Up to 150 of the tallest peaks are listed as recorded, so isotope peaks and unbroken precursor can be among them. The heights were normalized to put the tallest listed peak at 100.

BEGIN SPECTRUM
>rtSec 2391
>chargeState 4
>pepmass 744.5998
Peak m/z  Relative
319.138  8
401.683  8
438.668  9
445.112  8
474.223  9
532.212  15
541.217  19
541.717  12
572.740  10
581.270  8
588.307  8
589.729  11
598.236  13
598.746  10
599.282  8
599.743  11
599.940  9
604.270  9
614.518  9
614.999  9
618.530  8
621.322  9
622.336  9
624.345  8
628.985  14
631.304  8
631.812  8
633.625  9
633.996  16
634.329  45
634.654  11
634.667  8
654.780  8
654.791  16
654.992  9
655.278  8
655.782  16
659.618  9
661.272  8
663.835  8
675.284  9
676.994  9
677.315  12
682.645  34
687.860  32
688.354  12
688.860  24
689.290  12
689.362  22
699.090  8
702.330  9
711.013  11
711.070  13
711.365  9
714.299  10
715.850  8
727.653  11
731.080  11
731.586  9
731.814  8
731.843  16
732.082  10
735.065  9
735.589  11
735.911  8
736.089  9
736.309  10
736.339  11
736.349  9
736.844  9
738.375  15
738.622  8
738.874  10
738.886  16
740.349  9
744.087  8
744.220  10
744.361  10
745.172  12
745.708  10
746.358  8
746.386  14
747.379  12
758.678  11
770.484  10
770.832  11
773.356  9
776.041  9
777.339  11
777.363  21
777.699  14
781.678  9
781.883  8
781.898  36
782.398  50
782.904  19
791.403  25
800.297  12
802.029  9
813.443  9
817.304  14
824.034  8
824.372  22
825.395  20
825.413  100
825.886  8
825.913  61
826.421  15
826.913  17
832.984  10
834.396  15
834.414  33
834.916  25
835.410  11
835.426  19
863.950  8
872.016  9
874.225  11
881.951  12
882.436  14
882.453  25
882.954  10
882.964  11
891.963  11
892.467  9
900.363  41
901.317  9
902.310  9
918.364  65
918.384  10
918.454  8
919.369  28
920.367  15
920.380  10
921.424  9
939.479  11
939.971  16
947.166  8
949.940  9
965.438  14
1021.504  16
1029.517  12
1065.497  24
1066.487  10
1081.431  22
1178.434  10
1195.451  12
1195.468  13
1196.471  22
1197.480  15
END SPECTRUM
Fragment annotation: y8-NH3 2+ at 474.223, b6-H2O at 581.270, b6 at 599.282, y11-H2O 2+ at 631.304, y11-NH3 2+ at 631.812, y12-H2O 2+ at 687.860, b7 at 714.299, y13-H2O 2+ at 738.375, y13-H2O 2+ M+1 at 738.874, precursor-NH3 4+ at 740.349, y13 2+ at 747.379, y14-H2O 2+ at 781.898, y14-NH3 2+ at 782.398, y14-NH3 2+ M+1 at 782.904, b8-NH3 at 800.297, b8 at 817.304, y15-H2O 2+ at 825.413, y15-NH3 2+ at 825.886, y15-H2O 2+ M+1 at 825.913, y15-H2O 2+ M+2 at 826.421, y15 2+ at 834.414, y15 2+ M+1 at 834.916, y15 2+ M+2 at 835.410, y16-H2O 2+ at 881.951, y16-NH3 2+ at 882.436, y16-H2O 2+ M+1 at 882.453, y16-H2O 2+ M+2 at 882.954, b9-H2O at 900.363, b9 at 918.364, b9 M+1 at 919.369, b9 M+2 at 920.367, b9 M+2 at 920.380, y17-NH3 2+ at 939.479, y18 2+ at 1029.517, y9 at 1065.497, b10 at 1081.431, b11-NH3 at 1178.434, b11 at 1195.468
Call: TPQNSADCTYNLSSTLTLTSTQYNSHK [moderate]
Measured neutral mass: 2974.370 Da

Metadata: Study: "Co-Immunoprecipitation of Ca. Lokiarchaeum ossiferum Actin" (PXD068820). The analysed material came from Candidatus Lokiarchaeum ossiferum. Experimental condition: material: formaldehyde-crosslinked cell lysate; treatment: anti-Lokiactin antibody pull-down; extract: immunoprecipitation, on-bead digest. Proteins were cut into peptides with trypsin. For these measurements the instrument was timsTOF HT.